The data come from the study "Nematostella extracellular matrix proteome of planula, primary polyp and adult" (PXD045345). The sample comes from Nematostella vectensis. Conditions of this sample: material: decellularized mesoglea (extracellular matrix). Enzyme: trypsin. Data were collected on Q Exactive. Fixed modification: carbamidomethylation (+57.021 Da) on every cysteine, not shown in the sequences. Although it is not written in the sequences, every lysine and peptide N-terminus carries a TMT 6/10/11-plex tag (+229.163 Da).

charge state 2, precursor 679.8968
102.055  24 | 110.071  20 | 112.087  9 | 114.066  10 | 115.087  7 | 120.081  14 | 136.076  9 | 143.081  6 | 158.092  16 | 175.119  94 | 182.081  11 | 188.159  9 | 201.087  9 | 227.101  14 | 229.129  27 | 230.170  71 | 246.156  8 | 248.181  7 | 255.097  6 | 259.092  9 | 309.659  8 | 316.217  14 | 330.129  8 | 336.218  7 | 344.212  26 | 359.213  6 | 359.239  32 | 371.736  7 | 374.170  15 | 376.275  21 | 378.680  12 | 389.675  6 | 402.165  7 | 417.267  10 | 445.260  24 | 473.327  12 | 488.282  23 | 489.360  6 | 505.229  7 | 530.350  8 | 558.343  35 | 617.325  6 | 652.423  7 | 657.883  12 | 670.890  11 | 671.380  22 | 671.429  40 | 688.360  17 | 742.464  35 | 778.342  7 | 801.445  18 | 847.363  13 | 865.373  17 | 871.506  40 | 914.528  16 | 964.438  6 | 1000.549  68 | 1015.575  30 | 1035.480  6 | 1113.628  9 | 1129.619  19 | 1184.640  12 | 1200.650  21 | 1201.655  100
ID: NTLLAEEIAR [0.99]
PTMs: only the fixed ones; Molecular formula: C56[13C]4H104N15[15N]O19; Theoretical neutral mass: 1357.7768 Da; Precursor error: +1.6 ppm; Bond coverage: 9 of 9; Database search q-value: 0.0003; Protein's organism: Nematostella vectensis; Measured neutral mass: 1357.779 Da; Residues whose order the peaks leave open: none
Annotated peaks: [(102.055, "imm. E"), (112.087, "imm. R-NH3"), (158.092, "y1-NH3"), (175.119, "y1"), (201.087, "internal AE"), (229.129, "y2-NH3"), (230.170, "whole tag"), (246.156, "y2"), (259.092, "internal EE"), (316.217, "a1"), (330.129, "internal AEE"), (344.212, "b1"), (359.239, "y3"), (417.267, "a2"), (445.260, "b2"), (488.282, "y4"), (530.350, "a3"), (558.343, "b3"), (617.325, "y5"), (670.890, "precursor-H2O++"), (671.380, "precursor-NH3++"), (671.429, "b4"), (688.360, "y6"), (742.464, "b5"), (801.445, "y7"), (871.506, "b6"), (914.528, "y8"), (1000.549, "b7"), (1015.575, "y9"), (1113.628, "b8")]